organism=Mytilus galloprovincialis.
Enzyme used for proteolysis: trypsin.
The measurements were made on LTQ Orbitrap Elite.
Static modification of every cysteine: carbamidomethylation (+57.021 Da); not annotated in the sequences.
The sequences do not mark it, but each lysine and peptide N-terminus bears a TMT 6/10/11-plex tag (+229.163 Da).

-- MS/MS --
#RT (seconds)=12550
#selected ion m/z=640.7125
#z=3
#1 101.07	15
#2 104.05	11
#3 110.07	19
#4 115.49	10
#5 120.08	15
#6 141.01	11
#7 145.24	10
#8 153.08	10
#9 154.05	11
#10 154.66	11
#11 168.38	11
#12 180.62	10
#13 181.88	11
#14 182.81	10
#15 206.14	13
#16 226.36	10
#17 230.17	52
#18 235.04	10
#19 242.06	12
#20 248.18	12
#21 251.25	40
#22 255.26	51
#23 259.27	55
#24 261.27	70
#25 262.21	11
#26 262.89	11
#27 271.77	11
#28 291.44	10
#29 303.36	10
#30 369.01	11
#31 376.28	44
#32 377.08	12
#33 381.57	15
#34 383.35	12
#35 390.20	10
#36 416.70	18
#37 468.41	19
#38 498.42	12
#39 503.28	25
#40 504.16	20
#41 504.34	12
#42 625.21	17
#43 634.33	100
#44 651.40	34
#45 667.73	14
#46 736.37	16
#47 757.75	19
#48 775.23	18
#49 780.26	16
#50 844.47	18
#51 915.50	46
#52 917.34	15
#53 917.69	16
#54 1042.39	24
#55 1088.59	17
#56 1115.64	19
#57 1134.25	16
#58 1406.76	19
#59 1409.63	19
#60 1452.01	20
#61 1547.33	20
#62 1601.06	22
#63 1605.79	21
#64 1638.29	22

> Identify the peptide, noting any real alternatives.
CLMPIAIQLFQK
Estimated confidence: near certain

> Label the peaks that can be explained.
101.07 [Q immonium], 104.05 [M immonium], 120.08 [F immonium], 230.17 [cleaved tag], 376.28 [y1], 390.20 [b1], 503.28 [b2], 504.34 [y2], 634.33 [b3], 651.40 [y3], 844.47 [b5], 915.50 [b6]

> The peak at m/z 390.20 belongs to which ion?
Ion b1 is the peak at m/z 390.20: the first residue (C), charge 1+.

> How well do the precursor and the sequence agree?
From the calculated m/z, 640.7120, an error of +0.8 ppm follows.

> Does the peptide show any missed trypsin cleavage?
Missed cleavages: none.

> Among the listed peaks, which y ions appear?
y1, y2 and y3.